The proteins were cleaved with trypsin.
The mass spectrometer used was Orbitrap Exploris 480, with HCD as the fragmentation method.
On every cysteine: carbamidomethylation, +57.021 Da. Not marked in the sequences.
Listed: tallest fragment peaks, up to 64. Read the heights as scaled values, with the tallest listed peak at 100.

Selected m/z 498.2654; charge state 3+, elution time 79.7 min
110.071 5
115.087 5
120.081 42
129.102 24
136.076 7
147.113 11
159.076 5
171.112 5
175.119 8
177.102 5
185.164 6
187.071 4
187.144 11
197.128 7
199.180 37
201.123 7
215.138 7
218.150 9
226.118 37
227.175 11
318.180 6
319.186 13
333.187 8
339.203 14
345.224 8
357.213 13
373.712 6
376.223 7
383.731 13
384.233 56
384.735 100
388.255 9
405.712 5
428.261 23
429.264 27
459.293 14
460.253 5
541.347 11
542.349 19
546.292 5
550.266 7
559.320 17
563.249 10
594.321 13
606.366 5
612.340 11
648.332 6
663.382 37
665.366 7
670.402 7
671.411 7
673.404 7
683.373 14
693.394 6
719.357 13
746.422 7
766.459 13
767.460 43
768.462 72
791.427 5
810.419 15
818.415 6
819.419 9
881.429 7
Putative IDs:
* KDIPGTAM(ox)GFAGLAK | secure, 99%
Modified residues: oxidation on M8 | Chemical formula: C66H109N17O20S | Calculated mass: 1491.7756 Da | Precursor mass error: -0.8 ppm | Explained intensity: 32% | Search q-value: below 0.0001 | Measured neutral mass: 1491.774 Da | Order not shown by the fragments: K1-I3, P4-T6, G12-L13
Fragment matches: 120.081 Imm-F, 129.102 y1-H2O, 147.113 y1, 201.123 y2-NH3, 218.150 y2, 226.118 b2-H2O, 333.187 b7-H2O^2, 339.203 b3-H2O, 357.213 b3, 373.712 y8-CH4SO^2, 388.255 y4, 405.712 y8^2, 459.293 y5, 594.321 b6-H2O, 606.366 y6, 612.340 b6, 663.382 y7, 665.366 b7-H2O, 683.373 b7, 746.422 y8-CH4SO, 810.419 y8
Likely co-fragmented peptide: RVEYGNVIVDLGR, 3+, precursor 497.27. Ions: 175.119 y1, 345.224 y3, 460.253 y4, 559.320 y5, 818.415 b7